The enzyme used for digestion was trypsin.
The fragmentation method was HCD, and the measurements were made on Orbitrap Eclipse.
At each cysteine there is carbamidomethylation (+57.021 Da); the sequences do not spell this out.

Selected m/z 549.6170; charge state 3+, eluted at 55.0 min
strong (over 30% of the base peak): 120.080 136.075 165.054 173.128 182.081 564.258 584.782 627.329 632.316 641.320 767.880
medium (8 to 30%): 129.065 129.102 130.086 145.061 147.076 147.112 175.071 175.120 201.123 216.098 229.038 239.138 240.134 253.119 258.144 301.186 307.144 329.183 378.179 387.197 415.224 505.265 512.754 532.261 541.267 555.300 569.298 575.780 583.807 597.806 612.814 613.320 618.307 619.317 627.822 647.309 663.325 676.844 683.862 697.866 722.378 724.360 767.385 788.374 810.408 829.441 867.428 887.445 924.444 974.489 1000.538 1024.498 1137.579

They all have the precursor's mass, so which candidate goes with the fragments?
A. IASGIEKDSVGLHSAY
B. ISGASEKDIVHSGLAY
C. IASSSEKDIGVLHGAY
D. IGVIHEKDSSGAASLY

It's B: ISGASEKDIVHSGLAY.

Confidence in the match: 99%
Ion assignments:
* 182.081 = y(1)
* 253.119 = y(2)
* 647.309 = y(6)
* 974.489 = y(9)
* 767.385 = y(15)^2
* 201.123 = b(2)
* 258.144 = b(3)
* 329.183 = b(4)
* 788.374 = b(8)
* 1000.538 = b(10)
* 1137.579 = b(11)
* 569.298 = b(11)^2
* 612.814 = b(12)^2
* 641.320 = b(13)^2
* 697.866 = b(14)^2
* 240.134 = b(3)-18
* 632.316 = b(13)-18^2
* 173.128 = a(2)
* 301.186 = a(4)
* 216.098 = internal-SGA
* 136.075 = imm Y
* 613.320 = b(12)^2 13C
* 767.880 = y(15)^2 13C